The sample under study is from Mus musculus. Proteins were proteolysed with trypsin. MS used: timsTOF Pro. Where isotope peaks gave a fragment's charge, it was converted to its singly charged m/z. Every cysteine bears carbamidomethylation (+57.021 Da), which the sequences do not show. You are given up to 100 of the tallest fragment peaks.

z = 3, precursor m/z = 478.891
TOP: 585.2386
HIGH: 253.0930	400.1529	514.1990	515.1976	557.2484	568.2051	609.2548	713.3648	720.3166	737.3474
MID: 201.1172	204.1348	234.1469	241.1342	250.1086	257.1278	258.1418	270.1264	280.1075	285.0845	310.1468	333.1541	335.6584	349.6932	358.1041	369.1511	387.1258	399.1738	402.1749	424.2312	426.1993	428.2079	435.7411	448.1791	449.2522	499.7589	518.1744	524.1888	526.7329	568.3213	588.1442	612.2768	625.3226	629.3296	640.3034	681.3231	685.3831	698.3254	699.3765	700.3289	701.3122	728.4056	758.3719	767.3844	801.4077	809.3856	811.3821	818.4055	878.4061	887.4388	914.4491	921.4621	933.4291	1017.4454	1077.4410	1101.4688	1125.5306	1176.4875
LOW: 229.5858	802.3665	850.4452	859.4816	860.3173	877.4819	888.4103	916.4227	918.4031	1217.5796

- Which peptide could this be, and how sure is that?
  #1 HDFNALKEDMSK: 99%

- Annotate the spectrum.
  * 234.1469 = y2
* 609.2548 = y5
* 737.3474 = y6
* 850.4452 = y7
* 921.4621 = y8
* 253.0930 = b2
* 514.1990 = b4
* 585.2386 = b5
* 698.3254 = b6
* 720.3166 = y6-NH3
* 640.3034 = y11-H2O(2+)
* 568.2051 = b5-NH3
* 809.3856 = b7-NH3
* 526.7329 = b9-H2O(2+)
* 557.2484 = a5
* 333.1541 = internal FNA
* 448.1791 = internal DFNA

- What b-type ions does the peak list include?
  b2, b4, b5 and b6.

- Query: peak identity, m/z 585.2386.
  m/z 585.2386 is identified as b5, representing the first 5 residues (HDFNA), charge 1+.

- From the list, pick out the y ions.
  y2, y5, y6, y7 and y8.

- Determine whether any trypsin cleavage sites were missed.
  1 (after K7).